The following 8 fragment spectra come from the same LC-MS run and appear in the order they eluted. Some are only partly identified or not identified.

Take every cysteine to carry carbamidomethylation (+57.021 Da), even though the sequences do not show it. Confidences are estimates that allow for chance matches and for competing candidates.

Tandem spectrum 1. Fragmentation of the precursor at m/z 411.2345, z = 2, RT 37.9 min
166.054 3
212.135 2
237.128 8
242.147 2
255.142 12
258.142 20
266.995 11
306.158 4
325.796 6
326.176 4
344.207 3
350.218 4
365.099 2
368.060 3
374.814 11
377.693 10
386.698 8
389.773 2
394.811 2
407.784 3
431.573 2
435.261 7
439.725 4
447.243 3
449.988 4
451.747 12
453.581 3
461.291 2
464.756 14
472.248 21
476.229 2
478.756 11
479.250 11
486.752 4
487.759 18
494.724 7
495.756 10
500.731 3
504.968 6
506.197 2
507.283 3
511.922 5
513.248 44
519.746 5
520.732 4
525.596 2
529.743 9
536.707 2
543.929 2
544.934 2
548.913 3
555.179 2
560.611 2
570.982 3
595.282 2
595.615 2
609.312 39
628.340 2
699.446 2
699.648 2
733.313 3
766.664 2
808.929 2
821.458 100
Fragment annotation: -
Top candidate: not identified

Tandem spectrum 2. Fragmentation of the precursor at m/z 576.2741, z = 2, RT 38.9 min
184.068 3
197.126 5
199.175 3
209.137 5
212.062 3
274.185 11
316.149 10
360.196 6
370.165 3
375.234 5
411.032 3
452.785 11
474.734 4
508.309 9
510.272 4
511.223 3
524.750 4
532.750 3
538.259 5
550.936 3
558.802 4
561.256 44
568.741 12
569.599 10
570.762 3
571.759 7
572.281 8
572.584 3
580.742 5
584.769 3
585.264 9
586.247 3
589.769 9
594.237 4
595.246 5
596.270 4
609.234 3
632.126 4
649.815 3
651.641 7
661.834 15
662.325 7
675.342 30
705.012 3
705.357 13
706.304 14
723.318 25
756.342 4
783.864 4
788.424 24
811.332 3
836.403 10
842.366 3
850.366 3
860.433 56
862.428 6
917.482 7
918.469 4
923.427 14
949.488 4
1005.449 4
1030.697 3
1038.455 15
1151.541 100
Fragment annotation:
m/z 375.234: y3
m/z 705.357: y6
m/z 836.403: y7
m/z 923.427: y8
m/z 1038.455: y9
m/z 316.149: b3
m/z 511.223: y9-17(2+)
m/z 1151.541: precursor
Top candidate: IDSMNSESIR
Chance of being right: 0.75

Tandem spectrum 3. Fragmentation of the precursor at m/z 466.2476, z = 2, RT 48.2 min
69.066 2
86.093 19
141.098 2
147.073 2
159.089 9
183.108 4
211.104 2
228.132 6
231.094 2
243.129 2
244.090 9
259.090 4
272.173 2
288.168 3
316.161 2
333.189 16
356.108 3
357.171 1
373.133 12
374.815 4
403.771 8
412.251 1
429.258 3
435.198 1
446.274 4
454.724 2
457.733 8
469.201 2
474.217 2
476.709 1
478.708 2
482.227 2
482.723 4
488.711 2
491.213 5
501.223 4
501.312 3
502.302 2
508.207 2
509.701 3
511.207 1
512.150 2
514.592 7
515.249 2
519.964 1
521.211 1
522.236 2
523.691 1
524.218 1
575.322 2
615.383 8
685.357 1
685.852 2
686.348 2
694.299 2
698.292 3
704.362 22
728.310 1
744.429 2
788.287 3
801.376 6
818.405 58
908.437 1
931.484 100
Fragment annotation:
m/z 333.189: y2
m/z 446.274: y3
m/z 575.322: y4
m/z 288.168: y4(2+)
m/z 704.362: y5
m/z 818.405: y6
m/z 228.132: b2
m/z 357.171: b3
m/z 316.161: y2-17
m/z 429.258: y3-17
m/z 686.348: y5-18
m/z 801.376: y6-17
m/z 211.104: b2-17
m/z 469.201: b4-17
m/z 457.733: precursor-17(2+)
m/z 931.484: precursor
m/z 373.133: internal NEE
Top candidate: INEEIWK
Chance of being right: 0.70

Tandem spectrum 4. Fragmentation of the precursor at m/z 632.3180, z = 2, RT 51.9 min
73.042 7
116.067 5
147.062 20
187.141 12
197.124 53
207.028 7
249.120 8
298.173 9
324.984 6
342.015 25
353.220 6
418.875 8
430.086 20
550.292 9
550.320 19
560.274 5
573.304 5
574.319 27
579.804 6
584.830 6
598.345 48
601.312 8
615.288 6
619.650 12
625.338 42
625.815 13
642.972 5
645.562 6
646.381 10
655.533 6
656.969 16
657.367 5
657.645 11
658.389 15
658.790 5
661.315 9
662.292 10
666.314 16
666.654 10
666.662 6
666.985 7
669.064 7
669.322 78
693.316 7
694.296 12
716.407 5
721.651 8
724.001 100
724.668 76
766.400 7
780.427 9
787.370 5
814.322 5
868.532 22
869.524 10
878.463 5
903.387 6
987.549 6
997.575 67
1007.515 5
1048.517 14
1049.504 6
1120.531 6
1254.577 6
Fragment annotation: -
Top candidate: not identified

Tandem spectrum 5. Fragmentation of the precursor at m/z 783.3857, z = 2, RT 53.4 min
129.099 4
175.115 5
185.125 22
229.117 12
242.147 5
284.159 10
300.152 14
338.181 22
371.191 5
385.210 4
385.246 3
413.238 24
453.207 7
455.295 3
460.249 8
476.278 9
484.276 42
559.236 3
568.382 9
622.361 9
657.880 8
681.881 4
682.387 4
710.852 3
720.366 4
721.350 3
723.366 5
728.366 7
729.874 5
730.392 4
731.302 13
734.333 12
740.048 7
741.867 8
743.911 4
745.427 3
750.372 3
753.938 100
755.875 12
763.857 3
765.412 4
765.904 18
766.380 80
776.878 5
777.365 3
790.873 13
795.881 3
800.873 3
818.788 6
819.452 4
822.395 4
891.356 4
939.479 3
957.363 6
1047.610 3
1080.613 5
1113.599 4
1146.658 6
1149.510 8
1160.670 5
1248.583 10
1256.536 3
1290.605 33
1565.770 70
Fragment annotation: -
Top candidate: unassigned

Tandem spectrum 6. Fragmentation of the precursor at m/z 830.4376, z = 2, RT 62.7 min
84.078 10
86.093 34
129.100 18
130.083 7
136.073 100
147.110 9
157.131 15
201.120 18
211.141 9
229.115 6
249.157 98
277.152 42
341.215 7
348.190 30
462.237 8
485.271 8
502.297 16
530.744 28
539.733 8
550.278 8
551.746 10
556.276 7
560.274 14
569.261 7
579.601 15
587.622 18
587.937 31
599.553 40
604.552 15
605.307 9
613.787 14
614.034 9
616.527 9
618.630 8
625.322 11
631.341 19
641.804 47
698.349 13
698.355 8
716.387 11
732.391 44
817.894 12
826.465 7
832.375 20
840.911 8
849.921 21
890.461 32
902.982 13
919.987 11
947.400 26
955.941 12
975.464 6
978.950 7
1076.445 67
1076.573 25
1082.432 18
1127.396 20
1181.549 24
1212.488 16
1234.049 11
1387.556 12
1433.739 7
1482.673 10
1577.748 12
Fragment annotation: -
Top candidate: no peptide assigned

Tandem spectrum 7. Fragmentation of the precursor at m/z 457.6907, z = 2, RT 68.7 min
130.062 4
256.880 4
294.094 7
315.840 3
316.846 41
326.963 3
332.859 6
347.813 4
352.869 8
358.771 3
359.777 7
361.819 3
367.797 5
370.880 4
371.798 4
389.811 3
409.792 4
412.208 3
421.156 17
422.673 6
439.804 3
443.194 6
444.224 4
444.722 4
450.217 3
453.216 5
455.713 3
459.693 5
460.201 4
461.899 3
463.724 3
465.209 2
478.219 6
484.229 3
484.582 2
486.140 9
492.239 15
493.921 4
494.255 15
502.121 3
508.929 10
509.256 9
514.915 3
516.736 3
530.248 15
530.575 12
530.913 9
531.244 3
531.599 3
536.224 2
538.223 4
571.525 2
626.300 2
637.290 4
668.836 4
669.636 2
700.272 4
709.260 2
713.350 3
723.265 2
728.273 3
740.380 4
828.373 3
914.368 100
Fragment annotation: -
Top candidate: CSSGGFGSR
Chance of being right: 0.50

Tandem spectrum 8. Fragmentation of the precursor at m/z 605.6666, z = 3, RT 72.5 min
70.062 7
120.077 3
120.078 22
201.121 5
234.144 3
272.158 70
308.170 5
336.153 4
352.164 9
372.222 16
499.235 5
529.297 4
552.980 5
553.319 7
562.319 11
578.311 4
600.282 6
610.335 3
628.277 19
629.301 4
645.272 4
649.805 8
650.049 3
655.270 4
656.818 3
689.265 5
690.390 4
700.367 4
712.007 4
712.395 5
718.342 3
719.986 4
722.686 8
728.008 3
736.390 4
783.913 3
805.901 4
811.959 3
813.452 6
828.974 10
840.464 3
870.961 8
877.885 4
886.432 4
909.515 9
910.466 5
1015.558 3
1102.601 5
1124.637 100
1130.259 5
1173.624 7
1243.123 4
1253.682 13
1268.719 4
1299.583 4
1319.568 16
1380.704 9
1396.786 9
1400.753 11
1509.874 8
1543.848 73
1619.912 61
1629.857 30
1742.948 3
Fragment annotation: -
Top candidate: no reliable match

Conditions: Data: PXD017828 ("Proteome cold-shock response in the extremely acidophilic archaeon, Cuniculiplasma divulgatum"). In terms of species, the sample is from Cuniculiplasma divulgatum. The study asks how the acidophilic archaeon Cuniculiplasma divulgatum responds to a short cold shock. Triplicate exponential cultures grown at 37 °C were split; one half was placed at 0 °C for 3 h while the other half stayed at 37 °C, and intracellular proteomes were compared by label-free quantification. Sample details: strain: S5 (JCM 30642T); material: cells; medium: modified DSMZ medium 88. The peptides come from proteins digested with trypsin.